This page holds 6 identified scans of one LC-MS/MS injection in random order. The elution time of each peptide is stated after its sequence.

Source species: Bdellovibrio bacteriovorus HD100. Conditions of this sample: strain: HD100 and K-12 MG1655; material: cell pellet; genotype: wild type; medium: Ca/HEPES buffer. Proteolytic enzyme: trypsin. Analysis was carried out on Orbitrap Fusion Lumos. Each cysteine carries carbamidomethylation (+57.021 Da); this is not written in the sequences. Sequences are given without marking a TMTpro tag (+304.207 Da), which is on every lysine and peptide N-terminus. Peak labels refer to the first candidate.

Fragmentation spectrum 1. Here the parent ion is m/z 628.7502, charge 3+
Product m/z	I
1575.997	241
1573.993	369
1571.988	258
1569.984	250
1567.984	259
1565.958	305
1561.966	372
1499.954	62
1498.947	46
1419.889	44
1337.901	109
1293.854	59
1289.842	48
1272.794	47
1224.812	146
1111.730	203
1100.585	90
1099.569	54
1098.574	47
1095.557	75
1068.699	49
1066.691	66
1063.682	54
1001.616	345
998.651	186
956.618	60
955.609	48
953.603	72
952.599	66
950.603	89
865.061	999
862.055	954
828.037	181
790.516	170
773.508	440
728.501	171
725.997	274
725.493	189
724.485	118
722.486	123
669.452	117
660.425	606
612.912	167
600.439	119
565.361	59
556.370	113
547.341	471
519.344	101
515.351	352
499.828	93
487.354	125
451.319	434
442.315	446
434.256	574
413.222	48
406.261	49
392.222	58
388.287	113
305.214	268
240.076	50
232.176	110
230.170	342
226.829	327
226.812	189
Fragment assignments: 660.425 b3; 434.256 b1; 547.341 b2; 442.315 y2^2+; 773.508 b4; 451.319 y1; 1001.616 b6; 725.997 y7^2+; 305.214 whole tag; 1111.730 y4; 998.651 y3; 612.912 y5^2+; 1224.812 y5; 669.452 y6^2+; 556.370 y4^2+; 1337.901 y6; 519.344 a2; 499.828 y3^2+; 406.261 a1
Putative peptide: EIIILDKK (99%)
tR = 71.9 min

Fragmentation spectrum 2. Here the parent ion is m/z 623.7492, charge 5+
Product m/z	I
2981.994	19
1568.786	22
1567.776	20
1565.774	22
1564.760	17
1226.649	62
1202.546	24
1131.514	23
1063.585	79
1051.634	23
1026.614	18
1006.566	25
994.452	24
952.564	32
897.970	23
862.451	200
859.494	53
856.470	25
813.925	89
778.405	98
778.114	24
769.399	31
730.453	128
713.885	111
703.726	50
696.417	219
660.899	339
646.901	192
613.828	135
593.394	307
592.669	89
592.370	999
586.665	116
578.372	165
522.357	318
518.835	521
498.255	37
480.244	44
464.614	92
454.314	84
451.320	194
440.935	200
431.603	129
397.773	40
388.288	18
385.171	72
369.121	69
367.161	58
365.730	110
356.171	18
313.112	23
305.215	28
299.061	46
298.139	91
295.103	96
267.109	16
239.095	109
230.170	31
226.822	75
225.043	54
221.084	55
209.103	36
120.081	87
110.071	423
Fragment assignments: 592.370 b5^2+; 518.835 b4^2+; 110.071 Imm-H; 660.899 b6^2+; 522.357 y2; 593.394 y3; 696.417 b7^2+; 862.451 y13^2+; 440.935 b6^3+; 451.320 y1; 613.828 y8^2+; 730.453 y4; 713.885 y10^2+; 365.730 y4^2+; 778.405 y11^2+; 464.614 b7^3+; 298.139 int(PAE); 813.925 y12^2+; 592.669 b11^3+; 120.081 Imm-F; 454.314 b3^2+; 1063.585 y7; 385.171 int(PAES); 1226.649 y8; 859.494 y5; 703.726 b14^3+; 397.773 b2^2+; 498.255 int(PAESI); 209.103 int(HA); 769.399 y11-18^2+; 305.215 whole tag; 1006.566 y6; 897.970 y14^2+; 356.171 int(FHA); 267.109 int(EH)
Putative peptide: GKLEFHAPAESIYGFEHAAK (99%)
tR = 70.1 min

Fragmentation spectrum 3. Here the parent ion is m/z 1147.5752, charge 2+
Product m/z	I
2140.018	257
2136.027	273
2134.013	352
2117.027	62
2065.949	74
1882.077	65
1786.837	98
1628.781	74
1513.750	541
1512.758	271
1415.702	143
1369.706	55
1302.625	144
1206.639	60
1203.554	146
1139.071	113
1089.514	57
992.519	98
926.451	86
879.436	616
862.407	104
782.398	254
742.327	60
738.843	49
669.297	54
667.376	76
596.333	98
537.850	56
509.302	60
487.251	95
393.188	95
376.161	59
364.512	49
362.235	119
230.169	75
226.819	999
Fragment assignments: 879.436 y7; 1512.758 b12; 782.398 b5; 1203.554 b9; 1302.625 b10; 1415.702 b11; 362.235 b1; 862.407 y7-17; 992.519 y8; 596.333 b3; 487.251 int(PIFE); 393.188 y3; 926.451 b7; 667.376 b4; 509.302 b2; 376.161 y3-17; 1089.514 b8; 669.297 y5
Putative peptide: GFSADGSYNVIPIFEMSR (99%)
tR = 88.2 min

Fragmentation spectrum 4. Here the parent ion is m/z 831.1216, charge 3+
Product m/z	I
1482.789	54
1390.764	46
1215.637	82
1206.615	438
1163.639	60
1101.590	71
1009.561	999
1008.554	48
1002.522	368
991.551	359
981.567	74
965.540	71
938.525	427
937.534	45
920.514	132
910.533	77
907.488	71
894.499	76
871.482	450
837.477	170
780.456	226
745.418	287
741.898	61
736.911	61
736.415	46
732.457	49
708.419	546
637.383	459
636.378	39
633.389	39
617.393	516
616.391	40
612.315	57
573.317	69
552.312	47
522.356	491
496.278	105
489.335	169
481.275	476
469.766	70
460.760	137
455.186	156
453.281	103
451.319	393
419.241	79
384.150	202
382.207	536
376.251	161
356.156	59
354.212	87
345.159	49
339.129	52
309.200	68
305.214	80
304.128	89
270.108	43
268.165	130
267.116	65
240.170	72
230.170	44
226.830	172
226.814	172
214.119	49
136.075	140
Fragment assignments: 1009.561 b7; 708.419 y4; 382.207 int(PGLN); 617.393 b3; 522.356 y2; 481.275 int(PGLNV); 637.383 y3; 871.482 y5; 938.525 b6; 451.319 y1; 1002.522 y6; 991.551 b7-18; 780.456 b4; 837.477 b5; 489.335 b2; 376.251 b1; 136.075 Imm-Y; 920.514 b6-18; 268.165 int(PGL); 1215.637 y8; 305.214 whole tag; 910.533 a6; 981.567 a7; 1101.590 y7; 741.898 y11^2+; 1163.639 b9; 612.315 int(PGLNVM); 1482.789 y11; 345.159 int(NVM); 214.119 int(NV); 1390.764 b11
Putative peptide: ALQYGTAPGLNVMYADAK (99%)
tR = 79.2 min

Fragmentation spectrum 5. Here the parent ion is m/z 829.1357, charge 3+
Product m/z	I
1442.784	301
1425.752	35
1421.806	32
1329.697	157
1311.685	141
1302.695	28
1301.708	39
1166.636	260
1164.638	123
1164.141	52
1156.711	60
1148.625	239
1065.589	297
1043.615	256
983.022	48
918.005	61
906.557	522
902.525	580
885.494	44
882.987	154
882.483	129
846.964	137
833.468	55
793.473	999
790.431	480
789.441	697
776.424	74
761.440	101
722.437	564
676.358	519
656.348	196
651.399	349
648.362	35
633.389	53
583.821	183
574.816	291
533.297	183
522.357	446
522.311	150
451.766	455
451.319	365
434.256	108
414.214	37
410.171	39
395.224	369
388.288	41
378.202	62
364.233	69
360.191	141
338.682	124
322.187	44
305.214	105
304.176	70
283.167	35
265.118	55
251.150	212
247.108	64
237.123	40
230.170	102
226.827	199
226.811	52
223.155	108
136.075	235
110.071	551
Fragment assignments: 793.473 y5; 789.441 b4; 902.525 b5; 722.437 y4; 110.071 Imm-H; 906.557 y6; 676.358 b3; 790.431 b10^2+; 522.357 y2; 451.319 y1; 651.399 y3; 1442.784 b9; 1065.589 b6; 1166.636 b7; 1043.615 y7; 1148.625 b7-18; 136.075 Imm-Y; 251.150 int(LH); 1329.697 b8; 882.987 b12^2+ 13C; 522.311 y7^2+; 1311.685 b8-18; 360.191 int(LYT-18); 846.964 b11^2+; 882.483 b12^2+; 434.256 b1; 223.155 int(LH-28); 305.214 whole tag; 364.233 int(LHL); 247.108 int(YT-18); 378.202 int(LYT); 918.005 b13^2+; 265.118 int(YT); 633.389 y3-18; 885.494 b5-17; 322.187 int(HLA); 237.123 int(YT-28); 1301.708 a8; 414.214 int(YLH); 648.362 a3; 1425.752 b9-17
Putative peptide: ENQILYTYLHLAAEAK (99%)
tR = 87.6 min

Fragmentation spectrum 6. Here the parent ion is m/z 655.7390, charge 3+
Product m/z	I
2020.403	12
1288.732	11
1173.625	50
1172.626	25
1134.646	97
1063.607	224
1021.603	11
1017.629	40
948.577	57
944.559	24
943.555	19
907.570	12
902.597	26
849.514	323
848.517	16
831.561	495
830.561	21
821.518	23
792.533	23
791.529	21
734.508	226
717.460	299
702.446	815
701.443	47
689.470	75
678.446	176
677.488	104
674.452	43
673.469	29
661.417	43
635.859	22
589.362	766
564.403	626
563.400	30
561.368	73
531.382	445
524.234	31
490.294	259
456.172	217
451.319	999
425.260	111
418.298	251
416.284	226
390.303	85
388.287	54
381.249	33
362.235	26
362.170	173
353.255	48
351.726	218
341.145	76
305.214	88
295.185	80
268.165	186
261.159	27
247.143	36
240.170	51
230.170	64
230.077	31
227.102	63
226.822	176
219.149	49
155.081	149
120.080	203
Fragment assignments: 451.319 y1; 702.446 b4; 589.362 b3; 564.403 y2; 831.561 y5; 849.514 b5; 490.294 b2; 416.284 y5^2+; 734.508 y4; 1063.607 b7; 120.080 Imm-F; 268.165 int(PGL); 362.170 int(FVD); 155.081 int(PG); 677.488 y3; 1134.646 b8; 305.214 whole tag; 341.145 int(DAPG); 561.368 a3; 948.577 b6; 219.149 int(FV-28); 674.452 a4; 1017.629 y7; 247.143 int(FV); 381.249 int(PGLI); 261.159 int(IF); 362.235 b1; 902.597 y6; 821.518 a5
Putative peptide: GQVIFVDAPGLIK (99%)
Another precursor seems to contribute: IIWPENDINLK [z=3] - 531.382 b2; 678.446 y3; 717.460 b3; 791.529 y4; 943.555 b5; 1172.626 b7
tR = 84.7 min